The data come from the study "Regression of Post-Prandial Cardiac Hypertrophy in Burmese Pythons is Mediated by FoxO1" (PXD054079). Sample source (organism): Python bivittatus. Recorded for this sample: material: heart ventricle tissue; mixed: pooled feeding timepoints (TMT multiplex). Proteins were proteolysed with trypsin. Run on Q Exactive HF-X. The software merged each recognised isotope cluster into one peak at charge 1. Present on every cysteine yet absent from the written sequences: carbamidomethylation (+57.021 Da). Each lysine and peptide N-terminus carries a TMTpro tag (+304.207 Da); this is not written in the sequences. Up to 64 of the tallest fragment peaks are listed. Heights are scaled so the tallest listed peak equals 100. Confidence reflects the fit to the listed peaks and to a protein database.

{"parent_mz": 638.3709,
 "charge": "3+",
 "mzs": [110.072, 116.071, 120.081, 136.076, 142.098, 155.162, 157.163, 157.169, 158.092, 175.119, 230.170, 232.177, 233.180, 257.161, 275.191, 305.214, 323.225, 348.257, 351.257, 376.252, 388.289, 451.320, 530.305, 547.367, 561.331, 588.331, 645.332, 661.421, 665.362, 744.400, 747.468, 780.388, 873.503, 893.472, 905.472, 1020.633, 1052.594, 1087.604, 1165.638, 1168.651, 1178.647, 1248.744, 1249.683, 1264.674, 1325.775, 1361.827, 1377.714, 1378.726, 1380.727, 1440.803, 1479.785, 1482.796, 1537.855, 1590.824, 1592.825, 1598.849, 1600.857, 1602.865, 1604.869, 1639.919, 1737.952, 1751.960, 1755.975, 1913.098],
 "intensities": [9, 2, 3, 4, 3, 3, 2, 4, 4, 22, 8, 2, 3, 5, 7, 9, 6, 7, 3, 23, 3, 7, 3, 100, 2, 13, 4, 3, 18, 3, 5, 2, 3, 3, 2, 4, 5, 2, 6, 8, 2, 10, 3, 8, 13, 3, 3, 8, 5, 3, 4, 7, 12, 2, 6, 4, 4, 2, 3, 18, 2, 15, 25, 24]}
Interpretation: APN(+0.98)KIDLYDVR (99%)
Mods: deamidation on N3 | Monoisotopic mass: 1912.0915 Da | Precursor error: -0.3 ppm | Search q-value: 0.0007 | Source protein: LOW QUALITY PROTEIN: voltage-dependent calcium channel subunit alpha-2/delta-2 (CACNA2D2, A0A9F5MX28) | Taxon: Python bivittatus | Residues whose order the peaks leave open: Y8-D9
Explained peaks: 136.08 is imm Y | 158.09 is y1-NH3 | 175.12 is y1 | 257.16 is y2-NH3 | 305.21 is intact tag | 348.26 is a1 | 376.25 is b1 | 588.33 is b3 | 661.42 is int. N(+0.98)KI | 665.36 is y5 | 780.39 is y6 | 873.50 is int. PN(+0.98)KID | 893.47 is y7 | 1020.63 is b4 | 1248.74 is b6 | 1325.78 is y8 | 1361.83 is b7 | 1440.80 is y9 | 1537.86 is y10 | 1639.92 is b9 | 1913.10 is p